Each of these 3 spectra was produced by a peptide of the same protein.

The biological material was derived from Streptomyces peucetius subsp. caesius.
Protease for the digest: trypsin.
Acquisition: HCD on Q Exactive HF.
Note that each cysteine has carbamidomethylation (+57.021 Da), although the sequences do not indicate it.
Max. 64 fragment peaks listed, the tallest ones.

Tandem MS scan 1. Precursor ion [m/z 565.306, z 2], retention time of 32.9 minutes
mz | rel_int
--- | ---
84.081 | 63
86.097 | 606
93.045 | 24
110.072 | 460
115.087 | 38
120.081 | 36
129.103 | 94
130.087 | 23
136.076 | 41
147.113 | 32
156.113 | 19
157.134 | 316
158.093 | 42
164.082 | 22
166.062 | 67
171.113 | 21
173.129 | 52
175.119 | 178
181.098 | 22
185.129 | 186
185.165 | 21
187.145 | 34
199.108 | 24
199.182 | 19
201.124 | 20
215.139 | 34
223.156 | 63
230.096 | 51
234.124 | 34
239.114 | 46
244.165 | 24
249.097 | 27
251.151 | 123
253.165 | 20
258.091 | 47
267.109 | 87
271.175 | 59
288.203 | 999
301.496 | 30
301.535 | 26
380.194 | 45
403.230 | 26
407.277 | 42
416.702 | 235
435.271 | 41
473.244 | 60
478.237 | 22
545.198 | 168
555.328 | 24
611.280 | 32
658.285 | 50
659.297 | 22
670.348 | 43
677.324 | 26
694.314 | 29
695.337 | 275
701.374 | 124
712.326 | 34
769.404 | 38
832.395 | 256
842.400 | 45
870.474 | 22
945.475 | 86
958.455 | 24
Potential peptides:
1) AIIHEYDLR, probability 99%
Peak identities: 175.119 y1 +R | 288.203 y2 +L | 403.230 y3 +D | 695.337 y5 +EY | 832.395 y6 +H | 416.702 y6 2+ | 945.475 y7 +I | 473.244 y7 2+ | 185.129 b2 +AI | 435.271 b4 +IH | 842.400 b7 +EYD | 158.093 y1-NH3 | 271.175 y2-NH3 | 677.324 y5-H2O | 157.134 a2 | 407.277 a4 | 223.156 internal IH-CO | 239.114 internal HE-CO | 249.097 internal HE-H2O | 251.151 internal IH | 267.109 internal HE | 380.194 internal IHE | 545.198 internal HEYD | 86.097 immonium L/I | 110.072 immonium H | 136.076 immonium Y

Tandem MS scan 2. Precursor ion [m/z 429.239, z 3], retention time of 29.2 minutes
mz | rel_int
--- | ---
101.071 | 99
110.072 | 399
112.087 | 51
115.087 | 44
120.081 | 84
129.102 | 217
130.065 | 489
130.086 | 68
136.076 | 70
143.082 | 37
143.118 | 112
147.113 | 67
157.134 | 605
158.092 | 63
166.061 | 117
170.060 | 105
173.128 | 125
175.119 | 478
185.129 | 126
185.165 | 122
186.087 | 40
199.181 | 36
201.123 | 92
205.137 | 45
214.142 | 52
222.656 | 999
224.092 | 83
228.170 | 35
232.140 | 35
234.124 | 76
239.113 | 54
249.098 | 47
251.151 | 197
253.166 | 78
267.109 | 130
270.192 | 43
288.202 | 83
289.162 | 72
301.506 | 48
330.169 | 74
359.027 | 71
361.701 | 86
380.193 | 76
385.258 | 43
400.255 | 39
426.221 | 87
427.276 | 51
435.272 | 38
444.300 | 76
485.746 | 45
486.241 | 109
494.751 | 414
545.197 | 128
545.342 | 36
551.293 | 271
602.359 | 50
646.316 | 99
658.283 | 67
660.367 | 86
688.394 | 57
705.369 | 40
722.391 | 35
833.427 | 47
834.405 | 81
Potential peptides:
1) AIIHEYDLRR, probability 99%
Peak identities: 175.119 y1 +R | 444.300 y3 +LR | 222.656 y3 2+ | 722.391 y5 +YD | 361.701 y5 2+ | 426.221 y6 2+ +E | 494.751 y7 2+ +H | 330.169 y7 3+ | 551.293 y8 2+ +I | 185.129 b2 +AI | 435.272 b4 +IH | 158.092 y1-NH3 | 427.276 y3-NH3 | 214.142 y3-NH3 2+ | 705.369 y5-NH3 | 833.427 y6-H2O | 834.405 y6-NH3 | 485.746 y7-H2O 2+ | 486.241 y7-NH3 2+ | 157.134 a2 | 239.113 internal HE-CO | 249.098 internal HE-H2O | 251.151 internal IH | 267.109 internal HE | 270.192 internal LR | 380.193 internal IHE | 545.197 internal HEYD | 110.072 immonium H | 112.087 immonium R-NH3 | 136.076 immonium Y

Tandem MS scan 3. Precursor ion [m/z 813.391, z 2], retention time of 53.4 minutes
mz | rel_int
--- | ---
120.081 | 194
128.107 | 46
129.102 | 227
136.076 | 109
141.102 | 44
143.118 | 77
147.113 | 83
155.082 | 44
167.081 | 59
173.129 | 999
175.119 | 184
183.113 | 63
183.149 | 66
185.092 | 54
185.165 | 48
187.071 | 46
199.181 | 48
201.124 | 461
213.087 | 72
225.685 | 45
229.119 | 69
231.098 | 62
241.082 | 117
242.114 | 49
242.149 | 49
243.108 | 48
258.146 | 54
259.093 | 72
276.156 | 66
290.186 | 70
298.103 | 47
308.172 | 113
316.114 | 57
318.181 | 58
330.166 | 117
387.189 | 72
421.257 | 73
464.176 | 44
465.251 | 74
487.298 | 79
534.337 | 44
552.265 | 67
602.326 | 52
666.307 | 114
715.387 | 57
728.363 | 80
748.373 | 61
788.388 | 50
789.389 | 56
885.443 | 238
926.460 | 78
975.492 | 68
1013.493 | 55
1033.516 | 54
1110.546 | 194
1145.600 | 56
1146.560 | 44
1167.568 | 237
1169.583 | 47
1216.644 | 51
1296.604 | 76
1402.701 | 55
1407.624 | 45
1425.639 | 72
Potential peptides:
1) TVEEGPSLFNFEEK, probability 99%
Peak identities: 147.113 y1 +K | 276.156 y2 +E | 552.265 y4 +FE | 666.307 y5 +N | 926.460 y7 +LF | 1013.493 y8 +S | 1110.546 y9 +P | 1167.568 y10 +G | 1296.604 y11 +E | 1425.639 y12 +E | 201.124 b2 +TV | 330.166 b3 +E | 129.102 y1-H2O | 258.146 y2-H2O | 387.189 y3-H2O | 183.113 b2-H2O | 173.129 a2 | 155.082 internal GP | 167.081 internal PS-H2O | 185.092 internal PS | 187.071 internal EG | 229.119 internal VE | 231.098 internal EE-CO | 241.082 internal EE-H2O | 242.114 internal GPS | 259.093 internal EE | 298.103 internal EEG-H2O | 316.114 internal EEG | 120.081 immonium F
Apparently also in the isolation window: VAHLIATNEVLQNFPADDLQAR, 3+, precursor 812.43. Ions: 175.119 y1 | 308.172 b3 | 421.257 b4 | 487.298 y4 | 534.337 b5 | 602.326 y5 | 788.388 y7 | 885.443 y8 | 1146.560 y10

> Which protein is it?
DUF4287 domain-containing protein (OGH68_14180, A0ABY6I9V4).

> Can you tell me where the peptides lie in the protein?
TVEEGPSLFNFEEK (31-44), AIIHEYDLR (61-69), AIIHEYDLRR (61-70).

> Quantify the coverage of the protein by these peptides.
The covered part amounts to 24 of 76 residues (32%).